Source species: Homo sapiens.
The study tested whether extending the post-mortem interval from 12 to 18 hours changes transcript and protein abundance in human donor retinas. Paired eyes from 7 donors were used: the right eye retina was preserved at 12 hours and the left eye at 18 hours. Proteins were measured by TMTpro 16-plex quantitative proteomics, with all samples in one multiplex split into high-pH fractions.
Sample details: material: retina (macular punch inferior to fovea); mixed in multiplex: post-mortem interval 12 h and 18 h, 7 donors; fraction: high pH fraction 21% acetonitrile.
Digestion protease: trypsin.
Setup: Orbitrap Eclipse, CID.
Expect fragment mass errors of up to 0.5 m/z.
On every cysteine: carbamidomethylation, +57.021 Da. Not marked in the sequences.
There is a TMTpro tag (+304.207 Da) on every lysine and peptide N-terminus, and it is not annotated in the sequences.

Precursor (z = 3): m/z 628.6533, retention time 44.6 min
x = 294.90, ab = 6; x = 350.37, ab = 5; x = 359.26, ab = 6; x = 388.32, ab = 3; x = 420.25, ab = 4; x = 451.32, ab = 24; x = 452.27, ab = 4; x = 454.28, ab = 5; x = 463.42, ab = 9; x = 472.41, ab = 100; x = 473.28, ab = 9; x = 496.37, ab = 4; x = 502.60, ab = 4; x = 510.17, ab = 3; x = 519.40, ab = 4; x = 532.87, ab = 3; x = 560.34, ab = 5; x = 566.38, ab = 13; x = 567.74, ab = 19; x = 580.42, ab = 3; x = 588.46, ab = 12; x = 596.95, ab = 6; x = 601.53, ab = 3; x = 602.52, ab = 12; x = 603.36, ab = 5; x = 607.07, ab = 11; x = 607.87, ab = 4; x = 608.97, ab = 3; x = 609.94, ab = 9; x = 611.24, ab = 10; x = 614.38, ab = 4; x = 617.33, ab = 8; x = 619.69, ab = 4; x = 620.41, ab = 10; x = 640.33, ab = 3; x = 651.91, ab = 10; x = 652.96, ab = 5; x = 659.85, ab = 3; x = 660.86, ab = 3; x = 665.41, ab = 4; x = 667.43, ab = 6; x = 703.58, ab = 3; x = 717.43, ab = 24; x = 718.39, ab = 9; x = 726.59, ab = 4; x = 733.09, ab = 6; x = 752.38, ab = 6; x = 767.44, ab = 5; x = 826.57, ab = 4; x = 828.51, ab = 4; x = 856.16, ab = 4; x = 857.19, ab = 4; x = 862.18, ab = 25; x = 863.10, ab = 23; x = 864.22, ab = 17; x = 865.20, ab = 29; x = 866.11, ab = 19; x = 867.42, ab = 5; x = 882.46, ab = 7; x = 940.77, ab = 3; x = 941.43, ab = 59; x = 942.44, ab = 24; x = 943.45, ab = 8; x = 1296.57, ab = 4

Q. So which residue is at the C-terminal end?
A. It is lysine (K).

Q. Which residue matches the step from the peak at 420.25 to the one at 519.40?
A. Here the gap is 99.15, a match for valine (V) with its residue mass of 99.07.

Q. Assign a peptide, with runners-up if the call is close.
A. DVFCDPEEHK (prob. 0.99)

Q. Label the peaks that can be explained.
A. 451.32 -> y1, 588.46 -> y2, 717.43 -> y3, 359.26 -> y3 2+, 472.41 -> y5 2+, 609.94 -> y7 2+, 733.09 -> y9 2+, 420.25 -> b1, 519.40 -> b2, 941.43 -> b5, 1296.57 -> b8, 828.51 -> y4-H2O, 463.42 -> y5-H2O 2+, 452.27 -> y1 isotope, 718.39 -> y3 isotope, 942.44 -> b5 isotope

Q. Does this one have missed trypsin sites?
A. None.